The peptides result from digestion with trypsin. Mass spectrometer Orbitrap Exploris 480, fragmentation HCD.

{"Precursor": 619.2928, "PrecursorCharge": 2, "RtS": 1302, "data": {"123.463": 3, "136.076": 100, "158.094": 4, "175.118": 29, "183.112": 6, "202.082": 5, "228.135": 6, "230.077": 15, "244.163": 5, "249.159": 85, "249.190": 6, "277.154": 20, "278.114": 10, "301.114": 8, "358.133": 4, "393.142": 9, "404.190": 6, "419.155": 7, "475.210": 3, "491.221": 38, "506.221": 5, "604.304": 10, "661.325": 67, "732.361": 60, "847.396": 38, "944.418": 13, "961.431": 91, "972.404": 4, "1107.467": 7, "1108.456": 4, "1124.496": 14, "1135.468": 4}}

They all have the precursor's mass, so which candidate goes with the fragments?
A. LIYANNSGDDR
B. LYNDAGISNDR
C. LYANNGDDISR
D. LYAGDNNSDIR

B fits best. Matched b and y fragment ions: 2 for A, 11 for B, 4 for C and 5 for D.

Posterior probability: 0.99
Annotation: 136.076 immonium Y | 961.431 y_9 | 249.159 a_2 | 661.325 y_6 | 732.361 y_7 | 491.221 y_4 | 847.396 y_8 | 175.118 y_1 | 277.154 b_2 | 230.077 int. ND | 1124.496 y_10 | 604.304 y_5 | 278.114 int. YN | 393.142 int. YND | 301.114 int. NDA | 1107.467 y_10-NH3 | 404.190 y_3 | 506.221 b_4 | 202.082 int. SN | 358.133 int. NDAG | 158.094 y_1-NH3